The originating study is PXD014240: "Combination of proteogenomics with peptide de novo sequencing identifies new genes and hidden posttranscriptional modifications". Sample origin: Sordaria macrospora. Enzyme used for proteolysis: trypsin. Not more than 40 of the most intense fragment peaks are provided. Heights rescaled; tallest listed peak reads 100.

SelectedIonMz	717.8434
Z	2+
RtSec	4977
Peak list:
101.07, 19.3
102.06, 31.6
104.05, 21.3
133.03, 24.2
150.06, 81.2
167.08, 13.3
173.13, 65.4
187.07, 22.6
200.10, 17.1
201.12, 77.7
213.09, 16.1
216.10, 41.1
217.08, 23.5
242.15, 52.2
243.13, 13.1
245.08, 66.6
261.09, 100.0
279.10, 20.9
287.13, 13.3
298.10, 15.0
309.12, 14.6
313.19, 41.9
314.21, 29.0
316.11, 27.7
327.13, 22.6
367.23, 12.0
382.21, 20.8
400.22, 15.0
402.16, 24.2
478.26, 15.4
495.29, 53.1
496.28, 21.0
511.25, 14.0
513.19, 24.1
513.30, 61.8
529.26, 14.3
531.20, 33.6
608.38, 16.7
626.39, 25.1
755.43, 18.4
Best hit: SIIQALESQADEM [0.99]
Modified residues: none
Chemical formula: C59H99N15O24S
Matched intensity: 81%
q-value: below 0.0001
From protein: 2-isopropylmalate synthase (SMACR_05453, A0A8S8ZLV2)
Position in protein: 609-621
Protein's organism: Sordaria macrospora
Fragment ions: 150.06: y1 | 279.10: y2 | 201.12: b2 | 314.21: b3 | 513.30: b5 | 626.39: b6 | 755.43: b7 | 261.09: y2-18 | 495.29: b5-18 | 496.28: b5-17 | 608.38: b6-18 | 173.13: a2 | 187.07: int AD | 200.10: int QA | 216.10: int SQ | 217.08: int ES | 242.15: int IQ | 243.13: int LE | 245.08: int DE | 287.13: int SQA | 298.10: int ADE-18 | 313.19: int IQA | 316.11: int ADE | 402.16: int SQAD | 101.07: immonium Q | 102.06: immonium E | 104.05: immonium M